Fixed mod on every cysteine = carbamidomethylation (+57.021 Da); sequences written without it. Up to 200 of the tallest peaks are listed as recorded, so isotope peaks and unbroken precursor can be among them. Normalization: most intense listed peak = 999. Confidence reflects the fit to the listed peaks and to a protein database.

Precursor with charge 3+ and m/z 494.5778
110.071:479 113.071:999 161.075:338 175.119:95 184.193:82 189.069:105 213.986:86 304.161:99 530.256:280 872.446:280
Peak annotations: imm(H) (110.071), a2+ (161.075), y1+ (175.119), b2+ (189.069), y2+ (304.161), y4+ (530.256), y8+ (872.446)
Ranking:
1. GMVGQHGALTPEER, strong, 90%
Elemental formula: C61H100N20O21S
Theoretical neutral mass: 1480.7093 Da
Intensity explained: 59%
Stretches of unproven order: G1-M2, V3-H6, G7-T10, P11-E12

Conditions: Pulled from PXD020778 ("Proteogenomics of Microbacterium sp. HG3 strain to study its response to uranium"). The sample under study is from Microbacterium sp. Conditions of this sample: strain: HG3. Peptides were generated by digestion with trypsin. Mass spectrometer: Q Exactive HF.